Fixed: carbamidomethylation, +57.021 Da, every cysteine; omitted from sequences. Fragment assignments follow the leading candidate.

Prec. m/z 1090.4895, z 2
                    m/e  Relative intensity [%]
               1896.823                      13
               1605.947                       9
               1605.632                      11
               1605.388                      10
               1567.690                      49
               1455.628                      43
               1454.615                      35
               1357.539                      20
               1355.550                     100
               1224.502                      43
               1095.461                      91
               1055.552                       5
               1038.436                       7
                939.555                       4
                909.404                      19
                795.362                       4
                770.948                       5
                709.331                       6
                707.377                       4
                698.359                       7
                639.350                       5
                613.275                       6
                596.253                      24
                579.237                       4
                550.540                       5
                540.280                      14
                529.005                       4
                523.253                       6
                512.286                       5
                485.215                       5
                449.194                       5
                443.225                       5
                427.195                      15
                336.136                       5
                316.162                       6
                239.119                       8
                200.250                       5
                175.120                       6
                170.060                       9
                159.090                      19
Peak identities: 175.120 is y1 | 449.194 is y3 | 596.253 is y4 | 795.362 is y6 | 909.404 is y7 | 1038.436 is y8 | 1095.461 is y9 | 1224.502 is y10 | 1355.550 is y11 | 1454.615 is y12 | 1567.690 is y13 | 1896.823 is y16 | 485.215 is b4 | 613.275 is b5 | 579.237 is y4-NH3 | 709.331 is b6-NH3 | 427.195 is PSNQ internal | 443.225 is SNQL internal | 540.280 is PSNQL internal | 639.350 is PSNQLV internal | 159.090 is imm. W | 1455.628 is y12 13C
Match: WPSNQLVMEGENAQFNCR
Confidence: 99%
Mods: only the fixed ones
Precursor mass error: +3.2 ppm
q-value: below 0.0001
Observed mass: 2178.964 Da
Residues the ladder does not order: W1-P2, S3-N4, A13-Q14, N16-C17

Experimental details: Origin (species): Schistosoma mansoni. The sample: material: esophageal fragment; time: adult, 45 days after mouse infection. Enzymatic digestion was performed using trypsin.